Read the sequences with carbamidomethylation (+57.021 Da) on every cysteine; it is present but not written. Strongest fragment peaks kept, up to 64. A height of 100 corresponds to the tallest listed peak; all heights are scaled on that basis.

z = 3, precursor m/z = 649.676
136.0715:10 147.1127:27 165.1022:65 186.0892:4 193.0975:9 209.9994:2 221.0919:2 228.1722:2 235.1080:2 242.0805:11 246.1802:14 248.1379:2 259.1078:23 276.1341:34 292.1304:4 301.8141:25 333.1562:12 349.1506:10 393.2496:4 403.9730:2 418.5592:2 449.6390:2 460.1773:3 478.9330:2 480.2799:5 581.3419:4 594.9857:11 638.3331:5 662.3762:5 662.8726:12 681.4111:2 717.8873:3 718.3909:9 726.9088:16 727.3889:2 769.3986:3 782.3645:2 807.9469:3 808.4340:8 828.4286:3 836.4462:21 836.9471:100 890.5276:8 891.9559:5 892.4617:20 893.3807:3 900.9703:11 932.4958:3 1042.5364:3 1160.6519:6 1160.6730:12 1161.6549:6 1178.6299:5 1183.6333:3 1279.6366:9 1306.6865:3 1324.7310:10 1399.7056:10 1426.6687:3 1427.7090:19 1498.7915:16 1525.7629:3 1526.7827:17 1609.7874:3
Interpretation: FQGYQYGGRPLSLSFVK - high
Formula: C92H135N23O24 | Calculated mass: 1946.0050 Da | Intensity explained: 30% | Bond coverage: 9 of 16 | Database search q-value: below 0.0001 | From protein: RRM domain-containing protein (SMACR_08294, A0A8S8ZQ09) | Protein positions: 393-409 | Protein's organism: Sordaria macrospora | Measured neutral mass: 1946.006 Da | Order taken from the database: F1-Q2, Y4-Q5, G7-R9, P10-L13
Peak annotations:
mz,ion
276.1341,b2
147.1127,y1
259.1078,b2-NH3
836.4462,y15++
246.1802,y2
333.1562,b3
1160.6730,y11
900.9703,b16++
349.1506,int QGY
890.5276,y8
891.9559,b16-H2O++
480.2799,y4
662.3762,y12++
393.2496,y3
717.8873,y13-NH3++
807.9469,y14++
248.1379,a2
228.1722,y2-H2O

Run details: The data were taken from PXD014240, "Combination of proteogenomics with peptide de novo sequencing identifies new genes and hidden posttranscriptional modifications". Taxon: Sordaria macrospora. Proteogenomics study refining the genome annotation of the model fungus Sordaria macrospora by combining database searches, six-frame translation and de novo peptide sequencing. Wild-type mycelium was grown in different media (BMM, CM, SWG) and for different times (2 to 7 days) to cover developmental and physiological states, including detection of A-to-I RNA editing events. Conditions of this sample: strain: R19027 (wild type); genotype: wild type; genome: PRJNA391581; material: mycelium; time: 7 days; medium: BMM liquid medium; method: trypsin digestion, pH 8. Cleaved with trypsin.